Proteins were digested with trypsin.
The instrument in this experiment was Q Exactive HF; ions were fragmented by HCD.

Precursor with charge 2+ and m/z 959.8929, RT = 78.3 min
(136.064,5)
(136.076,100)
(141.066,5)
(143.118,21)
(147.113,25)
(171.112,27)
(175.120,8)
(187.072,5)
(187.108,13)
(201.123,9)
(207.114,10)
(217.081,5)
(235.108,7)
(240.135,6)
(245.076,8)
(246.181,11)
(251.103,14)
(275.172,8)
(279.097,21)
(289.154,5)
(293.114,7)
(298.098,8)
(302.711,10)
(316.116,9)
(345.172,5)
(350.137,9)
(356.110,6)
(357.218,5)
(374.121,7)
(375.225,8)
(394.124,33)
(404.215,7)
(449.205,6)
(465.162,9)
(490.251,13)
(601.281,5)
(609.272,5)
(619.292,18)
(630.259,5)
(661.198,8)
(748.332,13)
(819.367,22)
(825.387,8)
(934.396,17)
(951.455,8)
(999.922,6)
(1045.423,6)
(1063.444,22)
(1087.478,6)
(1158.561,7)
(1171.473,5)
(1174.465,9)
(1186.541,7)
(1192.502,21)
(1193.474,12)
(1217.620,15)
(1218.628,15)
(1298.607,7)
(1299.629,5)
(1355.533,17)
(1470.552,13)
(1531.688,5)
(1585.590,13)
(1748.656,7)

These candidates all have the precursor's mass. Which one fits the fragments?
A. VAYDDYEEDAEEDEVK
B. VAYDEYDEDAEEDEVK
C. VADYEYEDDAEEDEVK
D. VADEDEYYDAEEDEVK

A.

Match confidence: 99%
Explained peaks:
ion	m/z
y1	147.11
y2	246.18
y3	375.23
y4	490.25
y5	619.29
y6	748.33
y7	819.37
y8	934.40
y9	1063.44
y10	1192.50
y11	1355.53
y12	1470.55
y13	1585.59
y14	1748.66
b2	171.11
b4	449.21
y3-H2O	357.22
y5-H2O	601.28
y9-H2O	1045.42
y10-H2O	1174.47
a2	143.12
DA internal	187.07
AY-CO internal	207.11
ED-CO internal	217.08
AY internal	235.11
ED internal	245.08
YD-CO internal	251.10
YD internal	279.10
YE internal	293.11
EDA internal	316.12
AYD internal	350.14
EED-H2O internal	356.11
EED internal	374.12
YDD internal	394.12
AYDD internal	465.16
imm. Y	136.08